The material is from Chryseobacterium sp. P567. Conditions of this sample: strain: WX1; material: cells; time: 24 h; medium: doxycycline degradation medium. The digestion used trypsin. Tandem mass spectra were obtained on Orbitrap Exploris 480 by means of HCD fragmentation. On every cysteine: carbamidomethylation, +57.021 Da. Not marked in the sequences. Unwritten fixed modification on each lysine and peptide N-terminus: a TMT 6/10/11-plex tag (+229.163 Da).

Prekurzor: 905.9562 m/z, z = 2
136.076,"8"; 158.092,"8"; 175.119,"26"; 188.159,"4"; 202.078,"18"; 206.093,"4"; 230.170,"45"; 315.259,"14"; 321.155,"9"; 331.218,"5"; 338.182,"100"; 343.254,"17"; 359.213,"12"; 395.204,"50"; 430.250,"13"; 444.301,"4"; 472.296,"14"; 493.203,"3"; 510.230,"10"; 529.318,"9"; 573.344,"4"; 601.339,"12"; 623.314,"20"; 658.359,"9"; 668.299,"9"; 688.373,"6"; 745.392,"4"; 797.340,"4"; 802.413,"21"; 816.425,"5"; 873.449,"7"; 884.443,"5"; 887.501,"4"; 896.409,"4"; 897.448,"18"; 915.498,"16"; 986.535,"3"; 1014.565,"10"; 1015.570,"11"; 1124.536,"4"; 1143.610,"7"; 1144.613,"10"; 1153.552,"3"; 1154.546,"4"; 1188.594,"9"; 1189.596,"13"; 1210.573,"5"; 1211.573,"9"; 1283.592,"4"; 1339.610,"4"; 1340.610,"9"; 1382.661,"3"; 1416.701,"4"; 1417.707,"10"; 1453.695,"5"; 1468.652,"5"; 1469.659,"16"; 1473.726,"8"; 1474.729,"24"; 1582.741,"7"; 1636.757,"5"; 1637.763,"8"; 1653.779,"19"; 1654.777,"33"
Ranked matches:
- IEESNIVETNDYR (99%)
Modifications: only the fixed ones; Monoisotopic mass: 1809.8948 Da; Precursor error: +1.7 ppm; Matched intensity: 52%; Precursor neutral mass: 1809.898 Da; Order not shown by the fragments: T9-D11
Interpreted peaks: y2 338.182 | cleaved tag 230.170 | y1 175.119 | b5 802.413 | precursor-NH3²⁺ 897.448 | b1 343.254 | b6 915.498 | a1 315.259 | b2 472.296 | b3 601.339 | b7 13C 1015.570 | b7 1014.565 | b8 13C 1144.613 | y5 668.299 | y2-NH3 321.155 | b11 1473.726 | imm(Y) 136.076 | y1-NH3 158.092 | b8 1143.610 | b4 688.373 | y12 1468.652 | y10 1210.573 | a6 887.501 | y7 896.409 | y11 1339.610 | a2 444.301 | a3 573.344 | y6 797.340